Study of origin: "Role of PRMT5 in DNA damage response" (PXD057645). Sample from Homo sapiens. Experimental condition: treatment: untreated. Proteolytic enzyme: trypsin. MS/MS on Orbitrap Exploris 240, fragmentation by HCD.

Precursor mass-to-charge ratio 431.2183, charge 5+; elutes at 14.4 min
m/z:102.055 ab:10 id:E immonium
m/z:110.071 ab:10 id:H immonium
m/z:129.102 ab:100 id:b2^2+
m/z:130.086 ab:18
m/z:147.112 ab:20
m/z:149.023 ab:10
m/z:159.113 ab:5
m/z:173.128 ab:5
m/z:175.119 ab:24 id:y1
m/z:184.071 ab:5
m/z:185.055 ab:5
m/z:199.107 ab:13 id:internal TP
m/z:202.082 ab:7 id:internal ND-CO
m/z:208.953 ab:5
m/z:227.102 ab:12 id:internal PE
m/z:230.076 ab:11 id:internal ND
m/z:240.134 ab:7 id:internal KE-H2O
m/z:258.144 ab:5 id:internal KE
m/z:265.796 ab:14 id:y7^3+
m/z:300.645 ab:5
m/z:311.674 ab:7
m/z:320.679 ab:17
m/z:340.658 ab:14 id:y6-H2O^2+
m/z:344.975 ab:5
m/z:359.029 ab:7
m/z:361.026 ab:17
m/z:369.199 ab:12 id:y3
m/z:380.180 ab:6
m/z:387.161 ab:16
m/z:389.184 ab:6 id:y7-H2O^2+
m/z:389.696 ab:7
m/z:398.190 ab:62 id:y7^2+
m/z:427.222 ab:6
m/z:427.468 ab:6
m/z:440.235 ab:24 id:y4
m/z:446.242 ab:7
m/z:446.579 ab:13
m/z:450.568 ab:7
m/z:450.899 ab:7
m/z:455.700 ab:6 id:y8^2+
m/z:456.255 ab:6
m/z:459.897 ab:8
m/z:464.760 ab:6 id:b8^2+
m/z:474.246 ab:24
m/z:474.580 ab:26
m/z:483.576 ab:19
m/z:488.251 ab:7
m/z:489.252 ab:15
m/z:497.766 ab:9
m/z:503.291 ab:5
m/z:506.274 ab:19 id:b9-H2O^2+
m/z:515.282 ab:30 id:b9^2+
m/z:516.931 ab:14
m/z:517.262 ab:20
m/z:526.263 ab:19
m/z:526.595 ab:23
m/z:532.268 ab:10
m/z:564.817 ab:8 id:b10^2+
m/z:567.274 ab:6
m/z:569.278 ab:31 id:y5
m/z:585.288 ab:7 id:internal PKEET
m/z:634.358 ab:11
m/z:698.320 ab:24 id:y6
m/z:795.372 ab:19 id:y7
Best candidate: KKSTPKEETVNDPEEAGHR
P(correct): 0.99
Modified residues: none
Calculated mass: 2151.0556 Da
Error: -0.2 ppm
Bond coverage: 11 of 18
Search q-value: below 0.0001
Taxon: Homo sapiens
Neutral mass: 2151.055 Da